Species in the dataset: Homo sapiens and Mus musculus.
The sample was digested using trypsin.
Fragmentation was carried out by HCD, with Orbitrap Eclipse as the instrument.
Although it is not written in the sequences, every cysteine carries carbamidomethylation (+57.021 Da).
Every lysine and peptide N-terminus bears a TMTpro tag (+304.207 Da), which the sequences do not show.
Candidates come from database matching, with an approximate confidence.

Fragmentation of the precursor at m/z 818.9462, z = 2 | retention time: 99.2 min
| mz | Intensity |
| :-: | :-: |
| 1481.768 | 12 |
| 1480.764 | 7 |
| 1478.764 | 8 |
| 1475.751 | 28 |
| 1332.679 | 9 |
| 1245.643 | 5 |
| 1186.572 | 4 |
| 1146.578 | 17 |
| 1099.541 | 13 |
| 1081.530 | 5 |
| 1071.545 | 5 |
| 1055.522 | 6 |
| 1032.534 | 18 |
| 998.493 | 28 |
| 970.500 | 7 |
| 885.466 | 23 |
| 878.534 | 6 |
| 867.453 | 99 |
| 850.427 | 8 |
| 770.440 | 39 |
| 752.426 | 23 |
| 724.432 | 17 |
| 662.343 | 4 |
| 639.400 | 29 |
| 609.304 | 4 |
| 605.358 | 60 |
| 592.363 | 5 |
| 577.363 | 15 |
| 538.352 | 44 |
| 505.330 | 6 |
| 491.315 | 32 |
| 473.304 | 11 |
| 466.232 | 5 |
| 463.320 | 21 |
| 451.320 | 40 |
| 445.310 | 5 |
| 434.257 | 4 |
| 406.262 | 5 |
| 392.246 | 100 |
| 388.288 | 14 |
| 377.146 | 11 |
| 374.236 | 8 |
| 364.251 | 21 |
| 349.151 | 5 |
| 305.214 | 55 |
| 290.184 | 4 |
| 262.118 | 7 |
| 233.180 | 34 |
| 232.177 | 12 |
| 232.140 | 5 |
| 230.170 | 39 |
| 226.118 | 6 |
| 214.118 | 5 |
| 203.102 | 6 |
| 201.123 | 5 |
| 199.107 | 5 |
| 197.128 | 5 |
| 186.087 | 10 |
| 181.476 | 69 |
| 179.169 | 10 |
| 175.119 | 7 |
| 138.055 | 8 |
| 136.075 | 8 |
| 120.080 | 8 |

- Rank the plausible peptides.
  1. SVNFDMTSK | high, 99%

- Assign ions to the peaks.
  451.32 (y1+), 538.35 (y2+), 639.40 (y3+), 770.44 (y4+), 885.47 (y5+), 1032.53 (y6+), 1146.58 (y7+), 1245.64 (y8+), 392.25 (b1+), 491.32 (b2+), 605.36 (b3+), 752.43 (b4+), 867.45 (b5+), 998.49 (b6+), 1099.54 (b7+), 1186.57 (b8+), 473.30 (b2-H2O+), 850.43 (b5-NH3+), 1081.53 (b7-H2O+), 364.25 (a1+), 463.32 (a2+), 577.36 (a3+), 724.43 (a4+), 970.50 (a6+), 1071.55 (a7+), 214.12 (int. VN), 262.12 (int. NF), 377.15 (int. NFD), 120.08 (imm(F)), 305.21 (tag ion)

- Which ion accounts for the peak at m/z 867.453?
  The ion observed at m/z 867.453 is b5+. It represents the first 5 residues (SVNFD), charge 1+.